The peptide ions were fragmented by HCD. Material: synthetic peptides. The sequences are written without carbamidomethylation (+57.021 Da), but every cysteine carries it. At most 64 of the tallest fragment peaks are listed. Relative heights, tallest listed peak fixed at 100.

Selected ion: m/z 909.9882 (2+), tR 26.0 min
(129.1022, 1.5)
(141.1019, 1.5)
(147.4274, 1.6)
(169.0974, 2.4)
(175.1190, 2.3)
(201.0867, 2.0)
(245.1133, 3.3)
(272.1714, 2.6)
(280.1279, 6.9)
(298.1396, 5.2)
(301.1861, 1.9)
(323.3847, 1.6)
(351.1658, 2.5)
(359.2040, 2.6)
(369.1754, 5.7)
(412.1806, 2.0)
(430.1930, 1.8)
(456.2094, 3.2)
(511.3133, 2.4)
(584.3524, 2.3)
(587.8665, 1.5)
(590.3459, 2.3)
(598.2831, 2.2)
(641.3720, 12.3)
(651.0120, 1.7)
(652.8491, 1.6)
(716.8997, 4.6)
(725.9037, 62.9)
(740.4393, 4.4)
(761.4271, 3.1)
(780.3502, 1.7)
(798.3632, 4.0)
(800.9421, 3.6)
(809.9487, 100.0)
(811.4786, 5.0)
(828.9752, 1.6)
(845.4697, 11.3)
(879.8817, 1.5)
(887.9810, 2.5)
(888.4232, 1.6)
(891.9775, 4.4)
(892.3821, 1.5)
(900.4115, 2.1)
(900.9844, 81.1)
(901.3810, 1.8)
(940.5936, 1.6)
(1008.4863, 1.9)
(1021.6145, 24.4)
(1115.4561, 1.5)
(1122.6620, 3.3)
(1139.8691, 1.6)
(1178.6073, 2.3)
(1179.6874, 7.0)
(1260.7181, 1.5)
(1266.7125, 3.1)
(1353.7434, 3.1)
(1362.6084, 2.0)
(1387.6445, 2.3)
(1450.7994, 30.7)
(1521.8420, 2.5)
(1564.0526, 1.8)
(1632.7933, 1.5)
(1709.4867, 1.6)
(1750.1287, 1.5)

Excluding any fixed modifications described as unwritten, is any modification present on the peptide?
No, there is none to report.

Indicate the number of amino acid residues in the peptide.
It has 19 residues.

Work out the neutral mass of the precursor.
Taking the proton mass 1.00728 off the m/z and then multiplying by 2 gives 1817.962 Da.

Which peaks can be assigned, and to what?
175.12 -> y1 +R, 272.17 -> y2 +P, 359.20 -> y3 +S, 584.35 -> y5 +PK, 641.37 -> y6 +G, 740.44 -> y7 +V, 811.48 -> y8 +A, 1021.61 -> y10 +PI, 511.31 -> y10++, 1122.66 -> y11 +T, 1179.69 -> y12 +G, 590.35 -> y12++, 1266.71 -> y13 +S, 1353.74 -> y14 +S, 1450.80 -> y15 +P, 725.90 -> y15++, 1521.84 -> y16 +A, 761.43 -> y16++, 809.95 -> y17++ +P, 845.47 -> y18++ +A, 201.09 -> b2 +EA, 298.14 -> b3 +P, 369.18 -> b4 +A, 798.36 -> b9, 1178.61 -> b13, 716.90 -> y15-H2O++, 800.94 -> y17-H2O++, 280.13 -> b3-H2O, 351.17 -> b4-H2O, 780.35 -> b9-H2O, 900.98 -> prec-H2O++, 141.10 -> internal AP-CO, 169.10 -> internal AP, 430.19 -> internal PSSGT

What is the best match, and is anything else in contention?
EAPAPSSGTPIAVGPKSPR [very strong]

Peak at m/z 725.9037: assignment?
At m/z 725.9037 the ion is y15++, which denotes the last 15 residues (PSSGTPIAVGPKSPR), charge 2+.

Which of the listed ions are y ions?
y1, y2, y3, y5, y6, y7, y8, y10, y11, y12, y13, y14, y15, y16, y17 and y18.

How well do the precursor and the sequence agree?
Calculated m/z: 909.9891; error: -0.9 ppm.